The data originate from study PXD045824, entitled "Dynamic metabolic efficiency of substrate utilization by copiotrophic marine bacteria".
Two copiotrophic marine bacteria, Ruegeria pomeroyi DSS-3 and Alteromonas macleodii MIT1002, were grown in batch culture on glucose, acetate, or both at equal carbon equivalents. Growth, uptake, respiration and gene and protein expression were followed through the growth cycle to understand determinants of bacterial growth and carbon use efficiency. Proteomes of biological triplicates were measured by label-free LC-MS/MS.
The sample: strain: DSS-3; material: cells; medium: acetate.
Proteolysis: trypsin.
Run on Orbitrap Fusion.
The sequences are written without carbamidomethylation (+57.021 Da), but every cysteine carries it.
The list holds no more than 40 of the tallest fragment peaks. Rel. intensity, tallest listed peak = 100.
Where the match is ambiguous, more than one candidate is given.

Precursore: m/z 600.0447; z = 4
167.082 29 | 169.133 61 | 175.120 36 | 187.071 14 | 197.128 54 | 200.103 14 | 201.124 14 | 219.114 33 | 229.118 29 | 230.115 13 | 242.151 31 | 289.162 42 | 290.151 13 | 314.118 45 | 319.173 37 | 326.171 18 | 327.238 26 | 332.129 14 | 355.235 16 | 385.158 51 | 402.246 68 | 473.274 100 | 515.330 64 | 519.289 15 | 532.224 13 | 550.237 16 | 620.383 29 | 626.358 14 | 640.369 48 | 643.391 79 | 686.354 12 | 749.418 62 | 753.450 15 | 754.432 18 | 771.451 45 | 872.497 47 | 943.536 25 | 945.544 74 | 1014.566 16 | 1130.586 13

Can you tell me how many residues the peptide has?
It has 22 residues.

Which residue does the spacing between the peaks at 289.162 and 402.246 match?
Here the gap is 113.084, a match for leucine or isoleucine (L/I) with its residue mass of 113.084.

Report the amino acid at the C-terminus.
Arginine [R].

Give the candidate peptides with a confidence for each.
EMAAFAQFGSDLDAATQQLLNR [99%]

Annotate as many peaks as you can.
y5 (643.391), y3 (402.246), y4 (515.330), b4-H2O (385.158), y7 (872.497), b3-H2O (314.118), y6 (771.451), y2 (289.162), y1 (175.120), int AF (219.114), int QL (242.151), int DL (229.118), y8 (943.536), y6-NH3 (754.432), y9 (1014.566), b5 (550.237), int QLL (355.235), y5-NH3 (626.358), int AQ (200.103), b3 (332.129), int DL-CO (201.124), int DA (187.071), int TQ (230.115), b5-H2O (532.224), int AAF (290.151)